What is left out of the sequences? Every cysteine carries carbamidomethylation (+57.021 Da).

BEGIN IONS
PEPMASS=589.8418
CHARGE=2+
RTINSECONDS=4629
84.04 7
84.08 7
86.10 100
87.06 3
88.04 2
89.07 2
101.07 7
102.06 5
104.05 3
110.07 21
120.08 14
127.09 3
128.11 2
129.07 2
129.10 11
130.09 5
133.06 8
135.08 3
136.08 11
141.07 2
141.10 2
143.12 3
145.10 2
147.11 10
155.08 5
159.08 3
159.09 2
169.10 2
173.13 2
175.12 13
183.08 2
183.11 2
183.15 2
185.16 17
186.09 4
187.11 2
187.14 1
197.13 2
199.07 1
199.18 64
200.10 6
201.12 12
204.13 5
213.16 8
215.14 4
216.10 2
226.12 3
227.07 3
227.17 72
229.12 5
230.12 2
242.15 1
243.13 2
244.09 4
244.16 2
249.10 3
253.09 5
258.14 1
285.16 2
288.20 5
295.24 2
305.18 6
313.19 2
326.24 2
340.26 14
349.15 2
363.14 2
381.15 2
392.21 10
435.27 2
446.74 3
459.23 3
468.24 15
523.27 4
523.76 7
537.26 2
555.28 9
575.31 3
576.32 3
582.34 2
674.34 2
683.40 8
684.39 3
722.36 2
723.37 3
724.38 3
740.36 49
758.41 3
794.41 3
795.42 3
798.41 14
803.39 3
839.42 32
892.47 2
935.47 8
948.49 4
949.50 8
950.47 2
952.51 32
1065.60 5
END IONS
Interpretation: ILLVGQYSTGK (0.99)
PTMs: none; Formula: C54H91N13O16; Calculated monoisotopic mass: 1177.6707 Da; Precursor error: -1.4 ppm; Cleavages seen: 9 of 10; Protein match: EH domain-containing protein 4 (EHD4, Q9H223); Species: Homo sapiens; Precursor neutral mass: 1177.669 Da
Fragment matches:
m/z 84.04: imm Q-17
m/z 84.08: imm K-17
m/z 86.10: imm L/I
m/z 101.07: imm Q
m/z 129.10: y1-18
m/z 130.09: y1-17
m/z 136.08: imm Y
m/z 141.07: internal-TG-18
m/z 147.11: y1
m/z 159.08: internal-TG
m/z 185.16: internal-LV-28
m/z 186.09: internal-GQ
m/z 187.11: y2-17
m/z 199.18: a2
m/z 204.13: y2
m/z 213.16: internal-LV
m/z 227.17: b2
m/z 285.16: internal-VGQ
m/z 305.18: y3
m/z 326.24: internal-LLV
m/z 340.26: b3
m/z 349.15: internal-GQY
m/z 392.21: y4
m/z 468.24: y9-17^2
m/z 537.26: y5-18
m/z 555.28: y5
m/z 740.36: y7
m/z 839.42: y8
m/z 935.47: y9-17
m/z 952.51: y9
m/z 1065.60: y10

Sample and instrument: Species: Homo sapiens. Conditions of this sample: material: cultured cells; medium: RPMI 1640 with 10% fetal calf serum. Dissociation method: HCD.